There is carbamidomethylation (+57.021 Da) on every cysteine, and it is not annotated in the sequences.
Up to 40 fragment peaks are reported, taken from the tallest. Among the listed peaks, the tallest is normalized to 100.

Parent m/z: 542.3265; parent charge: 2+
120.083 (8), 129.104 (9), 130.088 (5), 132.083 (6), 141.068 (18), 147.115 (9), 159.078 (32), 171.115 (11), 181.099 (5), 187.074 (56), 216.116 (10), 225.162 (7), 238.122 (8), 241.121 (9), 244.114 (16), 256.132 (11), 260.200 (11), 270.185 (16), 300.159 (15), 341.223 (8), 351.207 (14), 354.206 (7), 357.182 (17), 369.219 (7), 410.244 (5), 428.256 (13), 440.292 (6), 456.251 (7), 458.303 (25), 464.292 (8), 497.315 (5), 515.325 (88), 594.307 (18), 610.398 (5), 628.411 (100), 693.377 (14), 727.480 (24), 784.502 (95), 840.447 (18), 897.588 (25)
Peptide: GELGVLGPTIK
Match probability: 99%
Formula: C49H86N12O15
Theoretical neutral mass: 1082.6336 Da
Organism: Homo sapiens
Ion assignments: [(628.411, "y(6)"), (784.502, "y(8)"), (515.325, "y(5)"), (187.074, "b(2)"), (159.078, "a(2)"), (897.588, "y(9)"), (458.303, "y(4)"), (727.480, "y(7)"), (357.182, "b(4)"), (270.185, "internal LGV"), (300.159, "b(3)"), (428.256, "a(5)"), (171.115, "internal LG"), (256.132, "internal GPT"), (260.200, "y(2)"), (129.104, "y(1)-H2O"), (147.115, "y(1)"), (238.122, "internal GPT-H2O"), (456.251, "b(5)"), (369.219, "internal LGPT"), (440.292, "y(4)-H2O"), (610.398, "y(6)-H2O"), (130.088, "y(1)-NH3"), (497.315, "y(5)-H2O")]

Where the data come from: The sample was sourced from Homo sapiens. Ions fragmented via HCD.